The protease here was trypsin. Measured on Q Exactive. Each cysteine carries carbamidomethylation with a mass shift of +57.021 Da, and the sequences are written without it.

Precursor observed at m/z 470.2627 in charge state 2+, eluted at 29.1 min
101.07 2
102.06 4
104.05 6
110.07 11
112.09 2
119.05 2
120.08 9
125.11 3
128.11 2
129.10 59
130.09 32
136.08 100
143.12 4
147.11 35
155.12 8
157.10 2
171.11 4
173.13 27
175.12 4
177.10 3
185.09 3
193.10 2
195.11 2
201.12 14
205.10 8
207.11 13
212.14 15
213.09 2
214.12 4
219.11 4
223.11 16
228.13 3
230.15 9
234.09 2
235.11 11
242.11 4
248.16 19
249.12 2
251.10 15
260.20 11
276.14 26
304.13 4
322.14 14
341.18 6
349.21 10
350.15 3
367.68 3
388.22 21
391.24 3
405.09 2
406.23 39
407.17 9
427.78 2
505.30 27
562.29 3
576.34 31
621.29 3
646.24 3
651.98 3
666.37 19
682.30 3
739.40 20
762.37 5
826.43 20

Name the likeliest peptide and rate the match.
LSYAVGTTK (99%)

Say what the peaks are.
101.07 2 ?
102.06 4 ?
104.05 6 ?
110.07 11 ?
112.09 2 ?
119.05 2 ?
120.08 9 ?
125.11 3 ?
128.11 2 ?
129.10 59 y1-H2O
130.09 32 y1-NH3
136.08 100 immonium Y
143.12 4 int(AV-CO)
147.11 35 y1
155.12 8 ?
157.10 2 int(VG)
171.11 4 int(AV)
173.13 27 a2
175.12 4 ?
177.10 3 ?
185.09 3 ?
193.10 2 ?
195.11 2 ?
201.12 14 b2
205.10 8 ?
207.11 13 int(YA-CO)
212.14 15 ?
213.09 2 ?
214.12 4 ?
219.11 4 ?
223.11 16 int(SY-CO)
228.13 3 int(AVG)
230.15 9 y2-H2O
234.09 2 ?
235.11 11 int(YA)
242.11 4 ?
248.16 19 y2
249.12 2 ?
251.10 15 int(SY)
260.20 11 ?
276.14 26 ?
304.13 4 int(SYA-H2O)
322.14 14 int(SYA)
341.18 6 ?
349.21 10 y3
350.15 3 ?
367.68 3 ?
388.22 21 y4-H2O
391.24 3 ?
405.09 2 ?
406.23 39 y4
407.17 9 ?
427.78 2 ?
505.30 27 y5
562.29 3 ?
576.34 31 y6
621.29 3 ?
646.24 3 ?
651.98 3 ?
666.37 19 ?
682.30 3 ?
739.40 20 y7
762.37 5 ?
826.43 20 y8

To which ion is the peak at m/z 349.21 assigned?
The annotation at m/z 349.21 is y3, which stands for the last 3 residues (TTK), charge 1+.

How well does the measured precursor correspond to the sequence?
Since the calculated m/z is 470.2609, the error works out to +3.8 ppm.

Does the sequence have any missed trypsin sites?
No site was missed.

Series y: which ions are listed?
y1, y2, y3, y4, y5, y6, y7 and y8.